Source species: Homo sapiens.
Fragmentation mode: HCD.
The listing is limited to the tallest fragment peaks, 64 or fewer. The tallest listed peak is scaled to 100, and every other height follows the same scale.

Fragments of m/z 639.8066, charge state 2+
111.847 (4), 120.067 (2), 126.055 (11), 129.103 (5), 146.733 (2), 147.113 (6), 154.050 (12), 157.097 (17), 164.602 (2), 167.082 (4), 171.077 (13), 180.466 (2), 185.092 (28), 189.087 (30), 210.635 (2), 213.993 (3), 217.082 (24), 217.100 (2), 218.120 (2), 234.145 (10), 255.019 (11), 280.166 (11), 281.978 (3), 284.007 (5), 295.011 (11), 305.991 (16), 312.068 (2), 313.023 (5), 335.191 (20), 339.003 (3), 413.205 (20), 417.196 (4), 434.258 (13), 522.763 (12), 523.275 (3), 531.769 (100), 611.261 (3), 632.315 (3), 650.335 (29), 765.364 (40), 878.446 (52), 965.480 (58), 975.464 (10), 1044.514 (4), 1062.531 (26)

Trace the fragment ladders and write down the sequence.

Precursor at m/z 639.8066 and 2+, hence neutral mass 1277.599 Da.

From the C-terminus, the y series, with water plus one proton (19.018) as its origin:
y1 147.113: +128.095 = K
y2 234.145: +87.032 = S
y3 335.191: +101.046 = T
y4 434.258: +99.067 = V
y6 650.335: +216.077 = tentatively D + T, or E + S, order unknown
y7 765.364: +115.029 = D
y8 878.446: +113.082 = L/I
y9 965.480: +87.034 = S
y10 1062.531: +97.051 = P
What is left from the last y ion to MH+: 216.07 = tentatively D + T, or E + S, order unknown

So far the sequence reads [gap 216.07]PSLD[gap 216.077]VTSK, with masses in place of the unread parts. L = Leu or Ile.

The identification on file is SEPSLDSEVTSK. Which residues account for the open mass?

Gap 216.07 -> SE (216.075)
Gap 216.077 -> SE (216.075)
Its calculated mass is 1277.599 Da, and the precursor gives 1277.599.

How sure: 99%
Annotation:
- y1, 147.113
- y2, 234.145
- y3, 335.191
- y4, 434.258
- y6, 650.335
- y7, 765.364
- y8, 878.446
- y9, 965.480
- y10, 1062.531
- y10++, 531.769
- b2, 217.082
- y1-H2O, 129.103
- y10-H2O, 1044.514
- y10-H2O++, 522.763
- b6-H2O, 611.261
- a2, 189.087
- internal-PS-CO, 157.097
- internal-PS-H2O, 167.082
- internal-PS, 185.092
- internal-PSLD, 413.205
- internal-SEVT, 417.196